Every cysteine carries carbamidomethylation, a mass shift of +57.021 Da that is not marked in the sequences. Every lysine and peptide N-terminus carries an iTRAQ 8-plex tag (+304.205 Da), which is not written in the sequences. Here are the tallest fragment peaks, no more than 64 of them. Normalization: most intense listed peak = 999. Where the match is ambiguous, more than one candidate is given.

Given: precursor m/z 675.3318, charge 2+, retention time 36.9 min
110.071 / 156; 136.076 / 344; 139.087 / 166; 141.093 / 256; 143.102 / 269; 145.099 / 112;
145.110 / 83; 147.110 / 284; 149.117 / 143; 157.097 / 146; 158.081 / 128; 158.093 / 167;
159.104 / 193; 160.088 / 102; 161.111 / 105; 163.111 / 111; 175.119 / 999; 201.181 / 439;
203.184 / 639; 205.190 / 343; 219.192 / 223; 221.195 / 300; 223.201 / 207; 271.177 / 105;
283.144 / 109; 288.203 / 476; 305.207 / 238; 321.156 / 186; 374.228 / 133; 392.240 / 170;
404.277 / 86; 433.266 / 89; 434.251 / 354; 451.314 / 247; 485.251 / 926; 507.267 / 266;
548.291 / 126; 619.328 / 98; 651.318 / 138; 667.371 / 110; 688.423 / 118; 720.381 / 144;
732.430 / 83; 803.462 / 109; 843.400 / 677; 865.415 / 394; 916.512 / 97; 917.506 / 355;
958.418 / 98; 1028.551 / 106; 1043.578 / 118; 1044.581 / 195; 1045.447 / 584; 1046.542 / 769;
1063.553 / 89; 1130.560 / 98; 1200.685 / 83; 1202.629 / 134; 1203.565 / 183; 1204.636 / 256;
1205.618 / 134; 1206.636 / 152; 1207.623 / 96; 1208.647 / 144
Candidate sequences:
  SDGSVDFYR, confident
Modifications: only the fixed ones
Formula: C52[13C]7H88N15[15N]O20
Monoisotopic mass: 1348.6566 Da
Mass error: -5.6 ppm
Share of listed intensity explained: 29%
Bond coverage: 5 of 8
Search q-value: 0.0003
Precursor neutral mass: 1348.649 Da
Stretches of unproven order: G3-S4, V5-D6, F7-Y8
Fragment matches: y1 (175.119), y3 (485.251), y7 (843.400), y8 (958.418), b1 (392.240), b2 (507.267), b4 (651.318), b6 (865.415), y1-NH3 (158.093), y2-NH3 (321.156), Imm-Y (136.076)
Probably co-isolated: ENATLTELR/2 at m/z 675.88, with y2 (288.203), b2 (548.291), b3 (619.328), b4 (720.381), y7 (803.462), b7 (1063.553)

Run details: The material is from Sus scrofa domesticus. Sample details: run type: fraction series; strain: Duroc x Landrace x Large White crossbred; material: longissimus dorsi skeletal muscle; multiplexed diets: control (1.31% lysine), lysine deficiency (0.83% lysine), lysine rescue, pooled reference; fraction: 8. The sample was digested using trypsin. The mass spectrometer used was Orbitrap Fusion, with HCD as the fragmentation method.